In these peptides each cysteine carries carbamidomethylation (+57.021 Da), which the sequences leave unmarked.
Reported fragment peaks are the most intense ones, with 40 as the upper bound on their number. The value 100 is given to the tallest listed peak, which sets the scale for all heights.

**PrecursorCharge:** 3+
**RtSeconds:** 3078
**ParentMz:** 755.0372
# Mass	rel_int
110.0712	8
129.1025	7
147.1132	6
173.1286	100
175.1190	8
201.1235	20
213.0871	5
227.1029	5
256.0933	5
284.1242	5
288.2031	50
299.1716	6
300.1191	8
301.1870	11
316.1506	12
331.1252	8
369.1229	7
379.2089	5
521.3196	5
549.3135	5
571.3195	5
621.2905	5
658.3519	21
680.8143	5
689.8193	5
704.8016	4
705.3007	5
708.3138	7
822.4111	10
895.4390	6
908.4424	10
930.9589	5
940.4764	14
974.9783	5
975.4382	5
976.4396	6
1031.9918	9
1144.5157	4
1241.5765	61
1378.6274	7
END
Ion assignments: 175.12 y1, 288.20 y2, 571.32 y5, 658.35 y6, 1144.52 y11, 1241.58 y12, 621.29 y12++, 1378.63 y13, 689.82 y13++, 930.96 y18++, 1031.99 y20++, 201.12 b2, 316.15 b3, 680.81 y13-H2O++, 173.13 a2, 284.12 int PGE, 299.17 int GIQ, 300.12 int DSP, 331.13 int DSAG, 379.21 int QLH, 110.07 Imm-H
Assignment: SIDSAGIQLHPGENADSPADIR
Estimated confidence: 99%
Mass error: +0.9 ppm
Protein: Transcription factor Sp3 (SP3, Q02447)
Position in protein: 528-549
Protein's organism: Homo sapiens
Precursor neutral mass: 2262.090 Da
Residues whose order the peaks leave open: S1-I2, A5-L9, G12-D16, P18-D20

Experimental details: Species of origin: Homo sapiens. Frag. method: HCD.